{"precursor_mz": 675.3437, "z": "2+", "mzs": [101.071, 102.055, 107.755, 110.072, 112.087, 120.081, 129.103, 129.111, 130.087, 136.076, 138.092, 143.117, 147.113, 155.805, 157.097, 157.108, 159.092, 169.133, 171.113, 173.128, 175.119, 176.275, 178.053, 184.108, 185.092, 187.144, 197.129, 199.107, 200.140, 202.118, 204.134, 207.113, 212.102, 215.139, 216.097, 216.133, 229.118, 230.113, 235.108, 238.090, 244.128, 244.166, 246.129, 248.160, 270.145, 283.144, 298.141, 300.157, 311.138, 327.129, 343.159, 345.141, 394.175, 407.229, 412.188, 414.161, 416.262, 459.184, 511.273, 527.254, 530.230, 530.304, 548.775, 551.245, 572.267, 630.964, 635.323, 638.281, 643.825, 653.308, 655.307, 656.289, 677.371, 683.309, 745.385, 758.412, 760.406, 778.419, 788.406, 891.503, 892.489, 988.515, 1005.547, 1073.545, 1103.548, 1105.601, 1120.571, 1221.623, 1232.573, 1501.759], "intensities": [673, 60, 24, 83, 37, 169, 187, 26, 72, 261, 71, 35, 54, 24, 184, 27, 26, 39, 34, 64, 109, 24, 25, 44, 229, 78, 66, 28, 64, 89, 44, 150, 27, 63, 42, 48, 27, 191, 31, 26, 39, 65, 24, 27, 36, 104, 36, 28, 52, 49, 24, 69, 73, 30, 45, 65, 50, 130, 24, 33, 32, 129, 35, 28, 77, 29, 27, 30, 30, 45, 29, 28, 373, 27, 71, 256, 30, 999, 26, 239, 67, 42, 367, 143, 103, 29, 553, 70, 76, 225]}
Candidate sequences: {"(cam)-ATDNLTFNAGLR": "80%"}
Precursor neutral mass: 1348.673 Da
Ion assignments: 101.071 -> a1 | 112.087 -> immonium R-NH3 | 120.081 -> immonium F | 143.117 -> internal GL-CO | 157.108 -> y1-H2O | 171.113 -> internal GL | 175.119 -> y1 | 187.144 -> internal LT-CO | 197.129 -> internal LT-H2O | 202.118 -> a2 | 212.102 -> b2-H2O | 215.139 -> internal LT | 230.113 -> b2 | 327.129 -> b3-H2O | 343.159 -> internal DNL | 345.141 -> b3 | 416.262 -> y4 | 459.184 -> b4 | 530.304 -> y5 | 572.267 -> b5 | 655.307 -> b6-H2O | 656.289 -> b6-NH3 | 677.371 -> y6 | 760.406 -> y7-H2O | 778.419 -> y7 | 891.503 -> y8 | 988.515 -> y9-NH3 | 1005.547 -> y9 | 1103.548 -> y10-NH3 | 1120.571 -> y10 | 1221.623 -> y11

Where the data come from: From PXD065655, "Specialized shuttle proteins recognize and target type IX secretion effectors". This one is from Flavobacterium johnsoniae. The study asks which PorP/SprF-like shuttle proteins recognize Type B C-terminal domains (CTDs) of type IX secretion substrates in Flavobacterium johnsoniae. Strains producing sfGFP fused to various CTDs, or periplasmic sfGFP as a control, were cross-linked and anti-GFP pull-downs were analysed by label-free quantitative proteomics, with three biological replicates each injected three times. The sample: strain: CJ1827 (streptomycin-resistant derivative of ATCC 17061); material: cell lysate; medium: Casitone Yeast Extract (CYE); extract: anti-GFP co-immunoprecipitation after DSSO cross-linking. The peptides come from proteins digested with trypsin. Tandem mass spectra were obtained on Q Exactive Plus. The software merged each recognised isotope cluster into one peak at charge 1.